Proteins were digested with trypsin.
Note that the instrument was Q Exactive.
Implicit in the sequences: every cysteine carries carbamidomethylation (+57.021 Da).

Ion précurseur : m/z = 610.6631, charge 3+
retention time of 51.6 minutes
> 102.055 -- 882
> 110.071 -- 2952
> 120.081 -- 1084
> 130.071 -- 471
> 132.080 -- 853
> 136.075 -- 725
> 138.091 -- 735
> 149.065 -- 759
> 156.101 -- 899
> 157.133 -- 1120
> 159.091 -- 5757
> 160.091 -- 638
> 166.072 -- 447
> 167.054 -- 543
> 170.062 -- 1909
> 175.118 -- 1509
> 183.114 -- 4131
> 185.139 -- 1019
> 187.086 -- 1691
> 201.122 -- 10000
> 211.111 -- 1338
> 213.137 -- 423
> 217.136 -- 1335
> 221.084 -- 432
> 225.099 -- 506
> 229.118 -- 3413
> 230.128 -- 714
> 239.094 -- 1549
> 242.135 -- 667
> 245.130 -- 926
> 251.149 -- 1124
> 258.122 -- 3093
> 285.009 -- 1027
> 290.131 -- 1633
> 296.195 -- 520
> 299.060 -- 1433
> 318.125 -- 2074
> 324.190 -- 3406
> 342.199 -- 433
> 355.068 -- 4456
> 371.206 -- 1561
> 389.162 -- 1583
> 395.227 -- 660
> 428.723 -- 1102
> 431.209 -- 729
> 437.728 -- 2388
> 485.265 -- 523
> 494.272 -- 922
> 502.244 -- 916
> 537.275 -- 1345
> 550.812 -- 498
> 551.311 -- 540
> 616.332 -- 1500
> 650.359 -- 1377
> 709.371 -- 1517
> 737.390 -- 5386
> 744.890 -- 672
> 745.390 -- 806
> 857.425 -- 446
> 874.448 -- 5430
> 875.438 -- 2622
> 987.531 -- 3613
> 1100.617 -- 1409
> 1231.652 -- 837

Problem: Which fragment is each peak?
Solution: 201.122: a2, 159.091: W immonium, 874.448: y7, 737.390: y6, 987.531: y8, 229.118: b2, 324.190: b3-H2O, 258.122: internal AW, 110.071: H immonium, 437.728: y7²⁺, 318.125: internal WM, 290.131: internal WM-CO, 389.162: internal AWM, 371.206: internal LAW, 709.371: y11²⁺, 175.118: y1, 616.332: y10²⁺, 1100.617: y9, 650.359: y5, 537.275: y4, 217.136: internal MI-CO, 251.149: internal LH, 428.723: y7-H2O²⁺, 245.130: internal MI, 494.272: y8²⁺, 502.244: internal LAWM, 102.055: a1, 1231.652: y10, 745.390: y12²⁺ isotope, 431.209: internal WMI, 136.075: Y immonium, 230.128: internal AW-CO, 744.890: y12²⁺, 395.227: b4-H2O, 551.311: y9²⁺ isotope, 485.265: y8-H2O²⁺, 225.099: internal HS, 550.812: y9²⁺, 857.425: y7-NH3, 342.199: b3

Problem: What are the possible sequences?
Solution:
- EVLAWMILHSLYQAR (firm)

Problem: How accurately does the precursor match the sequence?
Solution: m/z calculated: 610.6625. Resulting error: +0.9 ppm.

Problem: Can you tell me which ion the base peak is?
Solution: The peak at m/z 201.122 comes from a2, that is, the first 2 residues (EV), charge 1+, minus CO.

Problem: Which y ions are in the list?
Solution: y1, y4, y5, y6, y7, y8, y9, y10, y11 and y12.